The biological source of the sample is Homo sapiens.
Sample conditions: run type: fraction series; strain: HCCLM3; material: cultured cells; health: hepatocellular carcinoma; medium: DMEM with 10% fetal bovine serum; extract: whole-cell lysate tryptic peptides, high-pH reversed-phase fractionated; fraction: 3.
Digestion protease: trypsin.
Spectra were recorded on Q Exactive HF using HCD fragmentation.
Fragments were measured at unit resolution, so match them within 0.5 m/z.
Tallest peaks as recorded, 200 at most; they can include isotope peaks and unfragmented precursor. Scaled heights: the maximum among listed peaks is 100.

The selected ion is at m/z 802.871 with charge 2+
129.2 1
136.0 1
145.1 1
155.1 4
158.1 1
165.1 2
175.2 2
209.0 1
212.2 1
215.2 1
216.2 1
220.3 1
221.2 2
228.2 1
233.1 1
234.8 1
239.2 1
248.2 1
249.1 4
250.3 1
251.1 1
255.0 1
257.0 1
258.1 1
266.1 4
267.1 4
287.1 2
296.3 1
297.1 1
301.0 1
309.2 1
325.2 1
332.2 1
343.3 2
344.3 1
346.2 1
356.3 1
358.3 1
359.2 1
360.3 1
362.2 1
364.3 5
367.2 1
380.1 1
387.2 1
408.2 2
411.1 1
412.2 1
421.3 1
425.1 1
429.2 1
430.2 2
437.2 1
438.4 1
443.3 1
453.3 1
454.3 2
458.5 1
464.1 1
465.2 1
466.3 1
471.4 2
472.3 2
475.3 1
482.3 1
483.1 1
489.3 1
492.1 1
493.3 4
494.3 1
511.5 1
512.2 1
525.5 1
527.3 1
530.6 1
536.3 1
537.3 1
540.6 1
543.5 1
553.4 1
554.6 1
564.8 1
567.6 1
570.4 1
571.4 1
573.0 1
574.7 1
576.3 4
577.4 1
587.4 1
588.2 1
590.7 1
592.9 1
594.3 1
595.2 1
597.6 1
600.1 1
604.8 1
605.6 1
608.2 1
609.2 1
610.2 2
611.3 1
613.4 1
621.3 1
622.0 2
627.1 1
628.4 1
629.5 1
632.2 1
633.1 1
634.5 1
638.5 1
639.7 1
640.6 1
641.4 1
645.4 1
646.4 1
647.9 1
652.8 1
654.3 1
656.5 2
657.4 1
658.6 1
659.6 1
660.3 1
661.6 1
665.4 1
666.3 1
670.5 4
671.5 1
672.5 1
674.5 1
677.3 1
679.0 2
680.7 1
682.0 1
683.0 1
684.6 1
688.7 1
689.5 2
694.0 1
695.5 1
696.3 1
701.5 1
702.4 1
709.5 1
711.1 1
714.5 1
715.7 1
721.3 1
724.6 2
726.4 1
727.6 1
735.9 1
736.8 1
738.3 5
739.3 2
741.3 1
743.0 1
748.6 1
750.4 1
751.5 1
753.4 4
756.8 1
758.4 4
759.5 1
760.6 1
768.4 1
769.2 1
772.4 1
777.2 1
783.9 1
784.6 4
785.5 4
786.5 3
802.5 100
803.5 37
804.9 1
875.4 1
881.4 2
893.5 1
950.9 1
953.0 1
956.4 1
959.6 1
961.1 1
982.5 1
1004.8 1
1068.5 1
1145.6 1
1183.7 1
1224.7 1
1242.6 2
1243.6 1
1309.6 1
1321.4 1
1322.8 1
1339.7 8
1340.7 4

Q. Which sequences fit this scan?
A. HQPPYTQPHC[Carbamidomethyl]SPR
Posterior probability: 0.99
Close rivals: none

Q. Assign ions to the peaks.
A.
- 136.0: immonium Y
- 175.2: y1
- 248.2: b2-H2O
- 249.1: b2-NH3
- 266.1: b2
- 346.2: b3-NH3
- 359.2: y3
- 443.3: b4-NH3
- 656.5: y5
- 657.4: y5 13C
- 670.5: y11++
- 724.6: b6
- 753.4: y6
- 881.4: y7
- 982.5: y8
- 1145.6: y9
- 1242.6: y10
- 1243.6: y10 13C
- 1339.7: y11
- 1340.7: y11 13C

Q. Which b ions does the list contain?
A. b2 and b6.

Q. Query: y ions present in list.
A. y1, y3, y5, y6, y7, y8, y9, y10 and y11.

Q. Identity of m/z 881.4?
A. m/z: 881.4 | Ion: y7 | Description: the last 7 residues (QPHCSPR), charge 1+

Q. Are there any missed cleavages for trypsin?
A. No site was missed.